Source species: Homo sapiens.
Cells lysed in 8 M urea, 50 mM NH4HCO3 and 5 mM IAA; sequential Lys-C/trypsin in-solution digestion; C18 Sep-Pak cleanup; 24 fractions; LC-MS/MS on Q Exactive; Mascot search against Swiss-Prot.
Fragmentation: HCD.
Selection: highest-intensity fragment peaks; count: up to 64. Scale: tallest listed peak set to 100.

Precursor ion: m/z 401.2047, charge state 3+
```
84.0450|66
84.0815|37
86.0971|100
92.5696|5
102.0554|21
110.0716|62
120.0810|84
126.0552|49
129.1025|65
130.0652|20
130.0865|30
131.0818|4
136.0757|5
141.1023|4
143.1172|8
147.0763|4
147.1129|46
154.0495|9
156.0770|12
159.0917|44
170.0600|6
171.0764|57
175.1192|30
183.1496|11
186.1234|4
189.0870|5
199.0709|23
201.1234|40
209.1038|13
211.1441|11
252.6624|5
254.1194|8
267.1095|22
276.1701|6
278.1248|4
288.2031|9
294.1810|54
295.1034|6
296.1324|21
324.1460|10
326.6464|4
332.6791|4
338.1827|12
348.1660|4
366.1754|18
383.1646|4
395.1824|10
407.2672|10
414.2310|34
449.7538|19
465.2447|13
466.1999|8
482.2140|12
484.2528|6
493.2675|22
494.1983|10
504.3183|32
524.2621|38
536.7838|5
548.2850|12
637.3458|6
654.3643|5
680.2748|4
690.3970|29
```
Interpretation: ESSAHWPIFK
Confidence: near certain, 99%
Modifications: none
Theoretical neutral mass: 1200.5928 Da
Cleavages seen: 9 of 9
Protein's organism: Homo sapiens
Precursor neutral mass: 1200.592 Da
Residues the ladder does not order: none
Peak assignments: 84.0450 -> immonium E-18, 84.0815 -> immonium K-17, 86.0971 -> immonium L/I, 102.0554 -> a1, 110.0716 -> immonium H, 120.0810 -> immonium F, 129.1025 -> y1-18, 130.0865 -> y1-17, 147.1129 -> y1, 159.0917 -> immonium W, 183.1496 -> PI-28 internal, 189.0870 -> a2, 199.0709 -> b2-18, 209.1038 -> AH internal, 211.1441 -> PI internal, 252.6624 -> y4^2+, 276.1701 -> y2-18, 294.1810 -> y2, 324.1460 -> HW internal, 383.1646 -> SSAH internal, 395.1824 -> AHW internal, 407.2672 -> y3, 414.2310 -> y6^2+, 449.7538 -> y7^2+, 482.2140 -> SAHW internal, 493.2675 -> y8^2+, 494.1983 -> b5-18, 504.3183 -> y4, 536.7838 -> y9^2+, 680.2748 -> b6-18, 690.3970 -> y5